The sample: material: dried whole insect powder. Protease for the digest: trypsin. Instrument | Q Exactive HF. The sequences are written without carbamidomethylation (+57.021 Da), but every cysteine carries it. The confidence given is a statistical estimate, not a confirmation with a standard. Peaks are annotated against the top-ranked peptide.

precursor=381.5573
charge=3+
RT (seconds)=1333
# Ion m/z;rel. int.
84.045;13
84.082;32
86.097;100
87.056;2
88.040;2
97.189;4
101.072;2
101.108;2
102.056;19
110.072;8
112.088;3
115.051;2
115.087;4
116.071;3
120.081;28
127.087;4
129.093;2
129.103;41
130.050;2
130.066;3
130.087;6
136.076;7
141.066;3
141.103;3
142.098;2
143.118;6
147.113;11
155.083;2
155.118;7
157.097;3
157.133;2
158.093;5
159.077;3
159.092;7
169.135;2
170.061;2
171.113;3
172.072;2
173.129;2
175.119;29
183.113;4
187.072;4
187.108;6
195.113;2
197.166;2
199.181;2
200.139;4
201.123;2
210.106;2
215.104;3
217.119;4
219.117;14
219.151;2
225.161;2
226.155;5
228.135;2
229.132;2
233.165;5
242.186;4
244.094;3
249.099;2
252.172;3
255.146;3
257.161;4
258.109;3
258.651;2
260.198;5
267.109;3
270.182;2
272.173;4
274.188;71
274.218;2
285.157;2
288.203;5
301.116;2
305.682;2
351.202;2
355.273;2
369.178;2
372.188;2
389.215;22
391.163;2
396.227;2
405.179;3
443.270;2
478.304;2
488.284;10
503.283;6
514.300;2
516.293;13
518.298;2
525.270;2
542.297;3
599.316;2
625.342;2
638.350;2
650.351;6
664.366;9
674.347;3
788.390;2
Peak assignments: {"84.05": "Imm-E-H2O", "84.08": "Imm-K-NH3", "86.10": "Imm-L/I", "87.06": "Imm-N", "88.04": "Imm-D", "101.11": "Imm-K", "102.06": "Imm-E", "112.09": "Imm-R-NH3", "158.09": "y1-NH3", "159.08": "int. GE-CO", "169.14": "b3-H2O²⁺", "172.07": "int. NG", "175.12": "y1", "187.07": "int. GE", "187.11": "int. VD-CO", "195.11": "y3²⁺", "200.14": "int. LN-CO", "215.10": "int. VD", "225.16": "b2-NH3", "226.16": "b4-H2O²⁺", "228.14": "int. LN", "242.19": "b2", "257.16": "y2-NH3", "274.19": "y2", "285.16": "int. LNG", "301.12": "int. NGE", "355.27": "b3", "372.19": "y3-NH3", "389.22": "y3", "488.28": "y4", "599.32": "y5-H2O", "638.35": "b6-NH3", "674.35": "y6", "788.39": "y7"}
Proposed peptide: LKLNGEVDVR (99%)
Molecular formula: C49H87N15O16
Calculated monoisotopic mass: 1141.6455 Da
Precursor error: +4.0 ppm
Protein: Apolipophorins (Q9U943)
Residues: 832-841
Neutral mass: 1141.650 Da
Order not shown by the fragments: L1-K2, G5-E6